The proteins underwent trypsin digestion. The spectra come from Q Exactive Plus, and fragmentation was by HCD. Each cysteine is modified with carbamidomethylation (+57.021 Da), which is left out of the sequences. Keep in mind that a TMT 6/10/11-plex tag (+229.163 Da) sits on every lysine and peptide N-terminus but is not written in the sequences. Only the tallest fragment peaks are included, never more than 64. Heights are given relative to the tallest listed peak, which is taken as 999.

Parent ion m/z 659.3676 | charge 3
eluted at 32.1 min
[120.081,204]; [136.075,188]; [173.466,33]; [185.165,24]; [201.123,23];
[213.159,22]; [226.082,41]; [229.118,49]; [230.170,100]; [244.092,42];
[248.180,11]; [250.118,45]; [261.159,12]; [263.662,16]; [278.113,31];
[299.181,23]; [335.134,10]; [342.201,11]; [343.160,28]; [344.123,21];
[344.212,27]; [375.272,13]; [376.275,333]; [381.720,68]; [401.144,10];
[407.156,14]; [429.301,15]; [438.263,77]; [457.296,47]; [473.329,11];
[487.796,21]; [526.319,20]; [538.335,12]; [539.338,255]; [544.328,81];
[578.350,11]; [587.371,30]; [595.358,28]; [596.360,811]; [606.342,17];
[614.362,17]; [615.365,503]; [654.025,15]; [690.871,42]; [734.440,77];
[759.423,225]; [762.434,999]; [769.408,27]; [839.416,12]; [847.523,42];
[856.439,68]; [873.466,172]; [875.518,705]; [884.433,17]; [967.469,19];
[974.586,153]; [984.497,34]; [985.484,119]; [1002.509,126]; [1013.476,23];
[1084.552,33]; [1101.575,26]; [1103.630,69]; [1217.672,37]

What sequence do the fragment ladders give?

The precursor appears at m/z 659.3676 with charge 3+; its neutral mass is 1975.081 Da.

The y ions, taken from the C-terminus, build up from water plus a proton (19.018):
y1 376.275: +357.257 = K(+229.16)
y2 539.338: +163.063 = Y
y3 596.360: +57.022 = G
y4 759.423: +163.063 = Y
y5 873.466: +114.043 = N
y6 1002.509: +129.043 = E
y7 1101.575: +99.066 = V
Last y ion to MH+: 874.51 = residues not identified by this step

The b ions, taken from the N-terminus, build up from a proton (1.007):
b1 344.212: +343.205 = N with the terminal +229.16
b2 457.296: +113.084 = L/I
b3 544.328: +87.032 = S
b4 615.365: +71.037 = A
b5 762.434: +147.069 = F
b6 875.518: +113.084 = L/I
b7 974.586: +99.068 = V
b8 1103.630: +129.044 = E
b9 1217.672: +114.042 = N

The match is NLSAFLVENYGYK (calculated mass 1975.082 Da). Note that the steps do not separate L from I.

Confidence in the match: confident
Assignments: F immonium at 120.081 | Y immonium at 136.075 | int. LV-CO at 185.165 | int. LS at 201.123 | int. LV at 213.159 | int. EN-H2O at 226.082 | int. VE at 229.118 | intact tag at 230.170 | int. EN at 244.092 | int. NY-CO at 250.118 | int. FL at 261.159 | int. NY at 278.113 | int. NYG at 335.134 | int. LVE at 342.201 | int. VEN at 343.160 | b1 at 344.212 | y1 at 376.275 | int. ENY at 407.156 | a2 at 429.301 | b2 at 457.296 | b3-H2O at 526.319 | y2 at 539.338 | b3 at 544.328 | y3-H2O at 578.350 | a4 at 587.371 | y3 at 596.360 | b4 at 615.365 | a5 at 734.440 | y4 at 759.423 | b5 at 762.434 | a6 at 847.523 | y5-NH3 at 856.439 | y5 at 873.466 | b6 at 875.518 | b7 at 974.586 | y6-H2O at 984.497 | y6-NH3 at 985.484 | y6 at 1002.509 | y7-NH3 at 1084.552 | y7 at 1101.575 | b8 at 1103.630 | b9 at 1217.672